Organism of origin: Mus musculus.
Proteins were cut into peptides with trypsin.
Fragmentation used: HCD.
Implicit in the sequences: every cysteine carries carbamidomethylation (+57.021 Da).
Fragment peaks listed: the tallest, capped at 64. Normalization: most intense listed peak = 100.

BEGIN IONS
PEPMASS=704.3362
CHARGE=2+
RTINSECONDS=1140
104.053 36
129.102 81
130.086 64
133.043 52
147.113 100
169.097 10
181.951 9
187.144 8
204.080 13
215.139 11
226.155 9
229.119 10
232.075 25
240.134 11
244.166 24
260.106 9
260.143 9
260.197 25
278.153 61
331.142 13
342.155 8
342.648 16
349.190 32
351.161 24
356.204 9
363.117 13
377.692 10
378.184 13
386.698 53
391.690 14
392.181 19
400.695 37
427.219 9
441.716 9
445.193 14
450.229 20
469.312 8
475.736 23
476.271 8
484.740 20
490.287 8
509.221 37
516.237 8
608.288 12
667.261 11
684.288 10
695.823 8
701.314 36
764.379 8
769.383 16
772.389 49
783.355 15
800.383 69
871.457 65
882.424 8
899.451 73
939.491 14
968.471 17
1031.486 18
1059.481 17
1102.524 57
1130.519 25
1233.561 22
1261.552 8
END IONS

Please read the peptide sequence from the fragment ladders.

Neutral precursor mass: 1406.658 Da, from m/z 704.3362 at charge 2+.

y ions, from the C-terminus, starting at water plus a proton (19.018):
y1 147.113: +128.095 = K
y2 278.153: +131.040 = M
y3 349.190: +71.037 = A
y4 509.221: +160.031 = C(+57.02)
y5 608.288: +99.067 = V
y 764.379: +156.091 = a gap that may be R, or G + V (this step gives no order)
MH+ exceeds the last y ion by 643.29, corresponding to an unresolved gap

b-ion ladder, read starting at the N-terminus, from a single proton (1.007):
b 356.204: +355.197 = an unresolved gap
b 516.237: +160.033 = C(+57.02)
b 701.314: +185.077 = a gap that may be A + N, or G + Q (this step gives no order)
b 800.383: +99.069 = V
b 899.451: +99.068 = V
b 1059.481: +160.030 = C(+57.02)
b 1130.519: +71.038 = A
b 1261.552: +131.033 = M
Last b ion to MH+ minus water: 128.10 = K

Joining the ladders at b 516.237 and y 764.379: 128.06 = Q
Joining the ladders at b 701.314 and y 764.379: 57.02 = G

Reading, N- to C-terminus: <gap 355.197>CQGVVCAMK (unresolved stretches are given as masses).

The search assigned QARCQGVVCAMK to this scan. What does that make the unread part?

355.197 = QAR (calculated 355.197)
Its calculated mass is 1406.658 Da, and the precursor gives 1406.658.

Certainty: 0.99
Ion assignments:
| m/z | ion |
|---|---|
| 147.113 | y1 |
| 129.102 | y1-H2O |
| 899.451 | b8 |
| 800.383 | b7 |
| 871.457 | a8 |
| 130.086 | y1-NH3 |
| 278.153 | y2 |
| 1102.524 | a10 |
| 133.043 | imm C(cam) |
| 772.389 | a7 |
| 400.695 | b7^2 |
| 509.221 | y4 |
| 104.053 | imm M |
| 701.314 | b6 |
| 349.190 | y3 |
| 1130.519 | b10 |
| 232.075 | internal CA |
| 351.161 | b6^2 |
| 1233.561 | a11 |
| 450.229 | b8^2 |
| 392.181 | b7-NH3^2 |
| 1031.486 | a9 |
| 1059.481 | b9 |
| 342.648 | b6-NH3^2 |
| 783.355 | b7-NH3 |
| 391.690 | b7-H2O^2 |
| 204.080 | internal CA-CO |
| 363.117 | internal CAM |
| 331.142 | internal VCA |
| 608.288 | y5 |
| 684.288 | b6-NH3 |
| 260.106 | internal VC |
| 260.143 | y2-H2O |
| 356.204 | b3 |
| 441.716 | b8-NH3^2 |
| 342.155 | b6-H2O^2 |
| 1261.552 | b11 |
| 516.237 | b4 |
| 882.424 | b8-NH3 |
| 764.379 | y7 |
| 695.823 | precursor-NH3^2 |